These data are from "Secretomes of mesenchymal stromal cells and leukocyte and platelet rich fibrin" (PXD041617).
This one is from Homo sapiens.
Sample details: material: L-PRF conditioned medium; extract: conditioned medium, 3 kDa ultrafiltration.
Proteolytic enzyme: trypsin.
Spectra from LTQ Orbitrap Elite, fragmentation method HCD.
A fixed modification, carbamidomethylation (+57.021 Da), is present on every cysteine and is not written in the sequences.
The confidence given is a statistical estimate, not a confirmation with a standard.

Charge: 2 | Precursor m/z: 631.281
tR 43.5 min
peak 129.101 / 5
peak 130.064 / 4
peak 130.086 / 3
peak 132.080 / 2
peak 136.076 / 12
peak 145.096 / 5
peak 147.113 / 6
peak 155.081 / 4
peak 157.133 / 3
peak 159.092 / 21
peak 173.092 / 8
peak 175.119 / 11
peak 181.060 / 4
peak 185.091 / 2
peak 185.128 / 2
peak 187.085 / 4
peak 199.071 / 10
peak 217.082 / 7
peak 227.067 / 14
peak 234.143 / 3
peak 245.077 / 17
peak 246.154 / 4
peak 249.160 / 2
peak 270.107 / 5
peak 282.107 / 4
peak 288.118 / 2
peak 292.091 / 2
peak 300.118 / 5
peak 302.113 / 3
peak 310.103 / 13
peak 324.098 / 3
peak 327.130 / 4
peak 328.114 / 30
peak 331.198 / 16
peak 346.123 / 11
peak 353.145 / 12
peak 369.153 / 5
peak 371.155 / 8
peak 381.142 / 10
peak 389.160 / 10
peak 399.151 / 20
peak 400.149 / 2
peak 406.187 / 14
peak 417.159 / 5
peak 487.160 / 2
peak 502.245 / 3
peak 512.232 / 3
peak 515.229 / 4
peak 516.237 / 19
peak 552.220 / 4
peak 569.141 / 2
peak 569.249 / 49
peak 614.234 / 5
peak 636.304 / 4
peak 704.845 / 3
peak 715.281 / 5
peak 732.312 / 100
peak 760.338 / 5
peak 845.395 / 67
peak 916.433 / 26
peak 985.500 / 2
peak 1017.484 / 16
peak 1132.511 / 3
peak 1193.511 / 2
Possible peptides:
- EDTAIYYCAR [50%]
- EDTALYYCAR [50%]
The I/L forms fit the peaks equally well.
Neutral mass: 1260.547 Da
Peak assignments, assuming the first: y1 (175.119), y2 (246.154), y3 (406.187), y4 (569.249), y5 (732.312), y6 (845.395), y7 (916.433), y8 (1017.484), y9 (1132.511), b2 (245.077), b3 (346.123), b4 (417.159), y3-17 (389.160), y4-17 (552.220), y5-17 (715.281), b2-18 (227.067), b3-18 (328.114), b4-18 (399.151), b5-18 (512.232), a2 (217.082), int TA-28 (145.096), int TA-18 (155.081), int AI-28 (157.133), int TA (173.092), int AI (185.128), int DTA-18 (270.107), int DTA (288.118), int YYC (487.160), immonium Y (136.076)